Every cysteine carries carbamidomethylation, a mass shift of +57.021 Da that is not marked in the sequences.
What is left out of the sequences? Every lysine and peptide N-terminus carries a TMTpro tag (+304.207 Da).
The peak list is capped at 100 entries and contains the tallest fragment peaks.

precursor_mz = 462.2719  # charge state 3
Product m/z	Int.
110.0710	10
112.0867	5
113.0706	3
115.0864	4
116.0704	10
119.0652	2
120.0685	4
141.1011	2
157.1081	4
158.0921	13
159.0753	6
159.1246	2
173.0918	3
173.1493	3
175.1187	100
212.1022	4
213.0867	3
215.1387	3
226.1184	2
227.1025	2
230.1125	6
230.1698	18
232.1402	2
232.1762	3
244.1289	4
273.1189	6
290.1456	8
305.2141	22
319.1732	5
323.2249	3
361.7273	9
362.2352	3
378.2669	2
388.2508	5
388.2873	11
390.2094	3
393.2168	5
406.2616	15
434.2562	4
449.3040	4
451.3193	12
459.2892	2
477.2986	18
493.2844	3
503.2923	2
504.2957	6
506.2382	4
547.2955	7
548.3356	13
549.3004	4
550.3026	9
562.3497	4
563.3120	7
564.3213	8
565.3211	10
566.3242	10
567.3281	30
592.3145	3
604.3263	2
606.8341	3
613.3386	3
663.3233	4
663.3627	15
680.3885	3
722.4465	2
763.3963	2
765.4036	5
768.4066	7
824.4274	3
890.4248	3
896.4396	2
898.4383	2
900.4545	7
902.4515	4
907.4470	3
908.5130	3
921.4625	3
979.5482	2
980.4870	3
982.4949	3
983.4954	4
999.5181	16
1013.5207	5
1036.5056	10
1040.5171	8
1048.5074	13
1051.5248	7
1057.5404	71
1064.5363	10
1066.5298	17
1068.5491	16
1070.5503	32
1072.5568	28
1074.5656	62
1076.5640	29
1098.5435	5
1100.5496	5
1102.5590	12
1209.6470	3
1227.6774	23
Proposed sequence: TAADKDR
P(correct): 0.99
PTMs: only the fixed ones
Elemental formula: C46[13C]14H103N13[15N]4O19
Theoretical neutral mass: 1383.7967 Da
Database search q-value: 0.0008
Assigned peaks: 112.09 (Imm-R-NH3); 157.11 (y1-H2O); 158.09 (y1-NH3); 175.12 (y1); 273.12 (y2-NH3); 290.15 (y2); 305.21 (tag ion); 361.73 (y3++); 378.27 (a1); 406.26 (b1); 449.30 (a2); 459.29 (b2-H2O); 477.30 (b2); 548.34 (b3); 663.36 (b4); 722.45 (y3); 908.51 (y5); 979.55 (y6)

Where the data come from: The sample was taken from Mus musculus. Proteins were subjected to digestion with trypsin. These spectra were measured on Orbitrap Fusion Lumos.